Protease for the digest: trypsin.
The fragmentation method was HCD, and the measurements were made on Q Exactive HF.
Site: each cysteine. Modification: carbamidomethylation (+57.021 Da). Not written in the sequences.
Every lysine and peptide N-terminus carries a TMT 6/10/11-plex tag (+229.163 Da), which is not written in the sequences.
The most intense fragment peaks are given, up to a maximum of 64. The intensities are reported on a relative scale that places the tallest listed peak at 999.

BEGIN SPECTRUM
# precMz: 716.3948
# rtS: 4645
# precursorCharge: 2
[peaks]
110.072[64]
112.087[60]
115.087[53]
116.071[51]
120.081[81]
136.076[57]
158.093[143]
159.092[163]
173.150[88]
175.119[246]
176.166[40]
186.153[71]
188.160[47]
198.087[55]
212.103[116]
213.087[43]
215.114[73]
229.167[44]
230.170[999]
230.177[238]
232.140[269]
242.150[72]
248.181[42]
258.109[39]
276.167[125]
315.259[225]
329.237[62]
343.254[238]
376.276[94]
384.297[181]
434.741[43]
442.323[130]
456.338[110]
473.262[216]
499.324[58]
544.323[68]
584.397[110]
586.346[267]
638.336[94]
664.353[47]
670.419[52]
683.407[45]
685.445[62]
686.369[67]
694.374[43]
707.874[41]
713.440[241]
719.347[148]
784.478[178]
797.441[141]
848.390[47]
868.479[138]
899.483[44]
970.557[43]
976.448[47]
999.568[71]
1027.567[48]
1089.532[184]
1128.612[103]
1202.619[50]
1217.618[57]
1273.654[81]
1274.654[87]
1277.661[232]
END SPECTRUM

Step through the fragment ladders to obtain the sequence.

The precursor is at m/z 716.3948, its charge is 2+, and its neutral mass is 1430.775 Da.

The y-ion series, read from the C-terminus, with a start of 19.018 (water plus a proton):
y1 175.119: +156.101 = R
y2 232.140: +57.021 = G
y(n) 719.347: +487.207 = a gap, not read here
y(n) 848.390: +129.043 = E
y(n) 976.448: +128.058 = Q
y(n) 1089.532: +113.084 = L/I
Last y ion to whole peptide (MH+): 342.25 = L/I with the terminal +229.16

b series, read from the N-terminus, beginning at a proton (1.007):
b1 343.254: +342.247 = L/I with the terminal +229.16
b2 456.338: +113.084 = L/I
b3 584.397: +128.059 = Q
b4 713.440: +129.043 = E
b5 784.478: +71.038 = A
b6 970.557: +186.079 = W

Between the cleavages of b 970.557 and y 232.140, by the precursor mass: 230.09 = a gap (could be E + T, or M + V, in either order)

Sequence with mass gaps: LLQEAW[gap 230.09]GR. L is written for L/I.

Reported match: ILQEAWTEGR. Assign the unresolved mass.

Gap 230.09 -> TE (230.090)
Its calculated mass is 1430.772 Da, and the precursor gives 1430.775.

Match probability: 0.99
Peak identities: 112.087 imm. R-NH3 | 158.093 y1-NH3 | 159.092 imm. W | 175.119 y1 | 215.114 y2-NH3 | 230.170 whole tag | 232.140 y2 | 315.259 a1 | 343.254 b1 | 456.338 b2 | 584.397 b3 | 685.445 a4 | 707.874 p-NH3^2+ | 713.440 b4 | 719.347 y6 | 784.478 b5 | 848.390 y7 | 970.557 b6 | 976.448 y8 | 1089.532 y9